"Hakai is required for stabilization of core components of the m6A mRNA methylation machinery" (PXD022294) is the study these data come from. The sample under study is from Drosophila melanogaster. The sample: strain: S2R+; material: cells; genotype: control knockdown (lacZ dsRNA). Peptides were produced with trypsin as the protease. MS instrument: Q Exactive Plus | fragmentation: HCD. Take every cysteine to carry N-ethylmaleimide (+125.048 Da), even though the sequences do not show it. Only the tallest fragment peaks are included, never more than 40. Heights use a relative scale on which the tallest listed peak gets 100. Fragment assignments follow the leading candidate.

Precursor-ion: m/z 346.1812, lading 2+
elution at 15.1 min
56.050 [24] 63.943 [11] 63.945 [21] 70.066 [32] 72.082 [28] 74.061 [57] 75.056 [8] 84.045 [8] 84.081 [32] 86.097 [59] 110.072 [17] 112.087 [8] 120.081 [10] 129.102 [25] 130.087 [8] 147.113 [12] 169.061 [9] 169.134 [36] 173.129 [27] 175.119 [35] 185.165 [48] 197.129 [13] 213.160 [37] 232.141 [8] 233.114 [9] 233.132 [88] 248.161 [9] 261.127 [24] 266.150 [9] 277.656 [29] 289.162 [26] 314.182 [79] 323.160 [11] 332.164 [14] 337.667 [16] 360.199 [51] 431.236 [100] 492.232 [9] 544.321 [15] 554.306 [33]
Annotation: 175.12 is y1 +R, 232.14 is y2 +G, 289.16 is y3 +G, 360.20 is y4 +A, 431.24 is y5 +A, 544.32 is y6 +L, 261.13 is b2 +M(+15.99)L, 332.16 is b3 +A, 197.13 is b2-CH4SO, 233.13 is a2, 314.18 is p-CH4SO++, 337.67 is p-NH3++, 86.10 is immonium L/I, 112.09 is immonium R-NH3
Best candidate: M(+15.99)LAAGGR
Estimated probability: 99%
Elemental formula: C27H50N10O9S
Monoisotopic mass: 690.3483 Da
Precursor error: -0.6 ppm